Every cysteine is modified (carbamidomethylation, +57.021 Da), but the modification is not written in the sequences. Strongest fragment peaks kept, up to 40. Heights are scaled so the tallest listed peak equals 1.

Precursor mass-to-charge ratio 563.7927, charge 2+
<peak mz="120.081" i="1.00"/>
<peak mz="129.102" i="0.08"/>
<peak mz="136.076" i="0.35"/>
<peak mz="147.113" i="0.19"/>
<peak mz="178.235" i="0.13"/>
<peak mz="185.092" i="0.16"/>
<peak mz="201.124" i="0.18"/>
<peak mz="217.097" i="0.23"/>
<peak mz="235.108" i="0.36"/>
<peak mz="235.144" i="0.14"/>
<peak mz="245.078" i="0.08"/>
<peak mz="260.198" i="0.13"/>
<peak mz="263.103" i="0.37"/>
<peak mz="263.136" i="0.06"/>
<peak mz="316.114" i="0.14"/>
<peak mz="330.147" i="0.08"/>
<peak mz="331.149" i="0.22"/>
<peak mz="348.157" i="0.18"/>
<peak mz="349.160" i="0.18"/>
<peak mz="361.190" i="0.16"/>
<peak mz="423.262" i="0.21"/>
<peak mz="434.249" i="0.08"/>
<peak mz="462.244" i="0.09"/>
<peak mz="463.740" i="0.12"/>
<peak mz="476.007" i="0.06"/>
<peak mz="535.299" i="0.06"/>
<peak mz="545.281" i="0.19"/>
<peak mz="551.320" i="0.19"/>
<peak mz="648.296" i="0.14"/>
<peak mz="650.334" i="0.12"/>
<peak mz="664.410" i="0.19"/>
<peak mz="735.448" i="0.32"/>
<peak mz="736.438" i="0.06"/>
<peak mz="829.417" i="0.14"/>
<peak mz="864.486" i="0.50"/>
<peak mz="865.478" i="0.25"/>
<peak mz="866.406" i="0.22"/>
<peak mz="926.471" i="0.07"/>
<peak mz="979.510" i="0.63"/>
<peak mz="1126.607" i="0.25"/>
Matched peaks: 147.11 (y(1) +K), 260.20 (y(2) +L), 423.26 (y(3) +Y), 551.32 (y(4) +Q), 664.41 (y(5) +I), 735.45 (y(6) +A), 864.49 (y(7) +E), 979.51 (y(8) +D), 263.10 (b(2) +FD), 129.10 (y(1)-H2O), 235.11 (a(2)), 245.08 (internal DE), 316.11 (internal DEA), 120.08 (immonium F), 136.08 (immonium Y)
Proposed peptide: FDEAIQYLK [0.99]
PTMs: none; Formula: C53H79N11O16; Calculated mass: 1125.5706 Da; Error: +0.2 ppm; Bonds covered: 8 of 8; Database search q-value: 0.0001; Taxon: Trichoplusia ni

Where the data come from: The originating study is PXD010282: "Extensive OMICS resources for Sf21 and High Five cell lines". Species in the dataset: Spodoptera frugiperda and Trichoplusia ni. Recorded for this sample: strain: High Five; material: cells; extract: tryptic peptides, high pH reversed-phase prefractionated; method: MaxQuant Andromeda peak list, HCD FTMS. The protein sample was treated with trypsin for digestion. Fragments with a clear isotope pattern were recalculated as singly charged ions.